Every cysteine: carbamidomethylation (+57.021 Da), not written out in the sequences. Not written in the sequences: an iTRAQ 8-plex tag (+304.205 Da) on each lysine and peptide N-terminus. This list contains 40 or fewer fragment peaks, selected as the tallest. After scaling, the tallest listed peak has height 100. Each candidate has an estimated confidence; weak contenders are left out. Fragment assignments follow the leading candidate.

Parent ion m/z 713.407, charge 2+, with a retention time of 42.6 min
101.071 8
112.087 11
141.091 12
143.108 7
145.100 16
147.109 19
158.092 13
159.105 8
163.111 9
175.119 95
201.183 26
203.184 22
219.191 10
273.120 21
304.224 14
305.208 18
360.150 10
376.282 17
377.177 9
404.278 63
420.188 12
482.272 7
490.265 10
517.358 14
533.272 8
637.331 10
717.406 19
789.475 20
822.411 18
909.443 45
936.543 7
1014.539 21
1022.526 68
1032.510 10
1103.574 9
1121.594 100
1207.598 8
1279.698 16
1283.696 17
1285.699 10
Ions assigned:
175.119 y1
377.177 y3
490.265 y4
637.331 y5
822.411 y7
909.443 y8
1022.526 y9
404.278 b1
789.475 b5
936.543 b6
158.092 y1-17
273.120 y2-17
360.150 y3-17
376.282 a1
420.188 int SGQF
101.071 immonium Q
112.087 immonium R-17
ID: VISGQFLSDR
Estimated probability: 90%
Alternative assignments: none found
Chemical formula: C56[13C]7H104N17[15N]O19; Monoisotopic mass: 1424.7930 Da; Matched intensity: 52%; Bond coverage: 7 of 9; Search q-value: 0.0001; Stretches of unproven order: G4-Q5, S8-D9

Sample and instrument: This one is from Capra hircus. Sample conditions: strain: Anhui white goat; material: ovary; itraq mix: prepubertal and pubertal ovaries. Digestion protease: trypsin. Instrument: Q Exactive HF.